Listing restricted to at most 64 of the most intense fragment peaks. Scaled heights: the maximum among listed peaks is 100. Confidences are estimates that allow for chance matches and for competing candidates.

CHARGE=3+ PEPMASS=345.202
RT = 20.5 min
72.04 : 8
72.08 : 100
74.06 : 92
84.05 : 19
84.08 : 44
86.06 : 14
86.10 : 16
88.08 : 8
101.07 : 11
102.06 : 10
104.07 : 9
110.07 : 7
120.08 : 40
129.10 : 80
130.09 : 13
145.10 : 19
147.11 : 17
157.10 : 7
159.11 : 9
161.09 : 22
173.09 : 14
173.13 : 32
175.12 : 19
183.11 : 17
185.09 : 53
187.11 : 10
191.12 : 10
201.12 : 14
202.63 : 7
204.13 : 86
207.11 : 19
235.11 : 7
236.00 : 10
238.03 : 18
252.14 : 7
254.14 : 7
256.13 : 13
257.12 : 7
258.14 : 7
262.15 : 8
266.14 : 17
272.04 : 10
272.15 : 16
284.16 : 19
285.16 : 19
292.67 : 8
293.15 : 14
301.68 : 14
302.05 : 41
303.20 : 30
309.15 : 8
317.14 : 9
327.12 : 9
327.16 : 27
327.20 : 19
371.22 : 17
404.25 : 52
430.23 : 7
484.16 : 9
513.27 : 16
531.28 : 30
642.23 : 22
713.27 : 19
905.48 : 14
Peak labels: 147.11 y1+; 74.06 y1++; 204.13 y2+; 303.20 y3+; 404.25 y4+; 202.63 y4++; 173.09 b2+; 430.23 b4+; 531.28 b5+; 266.14 b5++; 129.10 y1-H2O+; 130.09 y1-NH3+; 187.11 y2-NH3+; 284.16 b3-NH3+; 513.27 b5-H2O+; 145.10 a2+; 258.14 int(TVG); 72.08 imm(V); 84.05 imm(E-H2O); 84.08 imm(K-NH3); 102.06 imm(E)
Best candidate: TAKETVTVGK, probability 99%
Modified residues: none | Chemical formula: C44H80N12O16 | Monoisotopic mass: 1032.5815 Da | Bonds covered: 7 of 9 | Species: Homo sapiens | Observed mass: 1032.584 Da

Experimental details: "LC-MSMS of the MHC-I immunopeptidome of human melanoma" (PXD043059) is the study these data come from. The analysed material came from Homo sapiens. The sample: extract: MHC class I immunoprecipitated peptides. The peptides were analyzed without enzymatic digestion. Instrument: orbitrap.